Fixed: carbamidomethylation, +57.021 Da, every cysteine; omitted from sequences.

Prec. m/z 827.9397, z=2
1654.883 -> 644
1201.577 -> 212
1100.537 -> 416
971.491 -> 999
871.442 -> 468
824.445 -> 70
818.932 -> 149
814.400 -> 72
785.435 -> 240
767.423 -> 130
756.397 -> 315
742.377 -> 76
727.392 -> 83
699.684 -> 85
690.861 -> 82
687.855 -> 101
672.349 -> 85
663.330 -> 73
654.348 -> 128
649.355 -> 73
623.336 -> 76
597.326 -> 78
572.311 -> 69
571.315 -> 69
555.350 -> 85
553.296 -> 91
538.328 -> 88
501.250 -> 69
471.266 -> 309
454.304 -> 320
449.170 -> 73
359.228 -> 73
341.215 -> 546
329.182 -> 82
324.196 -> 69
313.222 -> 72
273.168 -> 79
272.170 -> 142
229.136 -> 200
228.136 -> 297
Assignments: {"272.17": "y2", "471.27": "y5", "572.31": "y6", "756.40": "y8", "971.49": "y11", "1100.54": "y12", "1201.58": "y13", "228.14": "b2", "341.22": "b3", "454.30": "b4", "555.35": "b5", "785.44": "b7", "324.20": "b3-NH3", "538.33": "b5-NH3", "767.42": "b7-H2O", "824.45": "b8-H2O", "313.22": "a3", "818.93": "parent-H2O^2"}
Putative peptide: INLITETGGPSTGAAPR
Chance of being right: 99%
Modified residues: none
Calculated monoisotopic mass: 1653.8686 Da
Precursor mass error: -2.3 ppm
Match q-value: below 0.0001
Protein: TolR protein (tolR, A0A0H3CEM6)
Measured neutral mass: 1653.865 Da

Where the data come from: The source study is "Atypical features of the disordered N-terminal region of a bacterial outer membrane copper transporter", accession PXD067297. Organism(s): Caulobacter vibrioides NA1000. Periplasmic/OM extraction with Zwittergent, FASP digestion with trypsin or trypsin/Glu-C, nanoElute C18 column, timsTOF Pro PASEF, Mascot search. Recorded for this sample: strain: NA1000; medium: PYE. Digestion: trypsin. Data were collected on timsTOF Pro.